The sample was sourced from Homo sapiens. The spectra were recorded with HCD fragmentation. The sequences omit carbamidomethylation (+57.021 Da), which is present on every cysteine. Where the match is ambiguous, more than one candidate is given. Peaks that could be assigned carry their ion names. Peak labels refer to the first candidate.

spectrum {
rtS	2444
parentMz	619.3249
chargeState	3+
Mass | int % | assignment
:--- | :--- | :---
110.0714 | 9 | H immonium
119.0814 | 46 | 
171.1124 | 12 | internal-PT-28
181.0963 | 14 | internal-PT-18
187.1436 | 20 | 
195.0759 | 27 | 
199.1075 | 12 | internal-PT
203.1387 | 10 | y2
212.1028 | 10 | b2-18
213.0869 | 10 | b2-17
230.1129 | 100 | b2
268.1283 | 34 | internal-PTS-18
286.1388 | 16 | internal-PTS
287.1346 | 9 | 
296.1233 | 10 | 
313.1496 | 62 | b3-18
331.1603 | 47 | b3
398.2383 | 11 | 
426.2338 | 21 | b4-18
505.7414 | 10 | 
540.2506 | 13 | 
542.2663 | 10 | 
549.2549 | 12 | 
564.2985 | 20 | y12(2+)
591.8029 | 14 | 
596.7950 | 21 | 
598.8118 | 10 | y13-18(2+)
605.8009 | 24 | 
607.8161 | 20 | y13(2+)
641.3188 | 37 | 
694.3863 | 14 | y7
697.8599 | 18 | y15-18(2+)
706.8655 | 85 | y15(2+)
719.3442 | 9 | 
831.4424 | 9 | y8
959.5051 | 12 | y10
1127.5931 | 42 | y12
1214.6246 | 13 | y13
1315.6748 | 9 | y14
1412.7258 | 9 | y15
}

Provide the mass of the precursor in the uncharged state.
Neutral mass: 1854.953 Da; formula: (m/z − 1.00728) × 3.

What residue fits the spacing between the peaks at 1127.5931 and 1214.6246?
Observed difference: 87.0315. Matching residue: serine (S). Residue mass: 87.0320.

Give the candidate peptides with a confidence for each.
1. TQTLPTSPAGAHGPHSLAL, 0.99

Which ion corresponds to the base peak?
Peak m/z 230.1129 -> b2: the first 2 residues (TQ), charge 1+.

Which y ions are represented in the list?
y2, y7, y8, y10, y12, y13, y14 and y15.